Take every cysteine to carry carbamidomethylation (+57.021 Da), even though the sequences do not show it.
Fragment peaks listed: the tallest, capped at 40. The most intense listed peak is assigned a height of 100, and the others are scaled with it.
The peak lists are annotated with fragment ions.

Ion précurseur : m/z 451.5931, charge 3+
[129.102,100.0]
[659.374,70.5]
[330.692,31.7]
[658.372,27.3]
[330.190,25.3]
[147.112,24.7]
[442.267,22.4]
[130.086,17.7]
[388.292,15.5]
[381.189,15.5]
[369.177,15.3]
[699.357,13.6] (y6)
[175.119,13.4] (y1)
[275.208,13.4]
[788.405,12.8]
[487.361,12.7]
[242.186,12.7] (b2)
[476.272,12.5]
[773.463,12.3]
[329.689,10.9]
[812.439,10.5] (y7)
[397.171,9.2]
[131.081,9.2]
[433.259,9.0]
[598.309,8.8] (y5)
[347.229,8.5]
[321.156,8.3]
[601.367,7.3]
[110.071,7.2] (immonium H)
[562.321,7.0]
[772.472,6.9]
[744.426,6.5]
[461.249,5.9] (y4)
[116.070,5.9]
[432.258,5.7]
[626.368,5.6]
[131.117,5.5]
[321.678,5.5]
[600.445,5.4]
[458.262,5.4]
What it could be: {"IKDAILTHNTAR": "high, 90%"}
PTMs: none | Chemical formula: C58H101N19O18 | Mass error: +0.2 ppm | Matched intensity: 12% | Bond coverage: 6 of 11 | From protein: Thioredoxin domain-containing protein (KIW84_011276, A0A9D5BEL6) | Position in protein: 171-182 | Organism: Pisum sativum | Stretches of unproven order: I1-K2, D3-I5, N9-A11

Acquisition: The origin of the sample is Lathyrus oleraceus. Proteolysis: trypsin. Acquisition was done on Orbitrap Eclipse.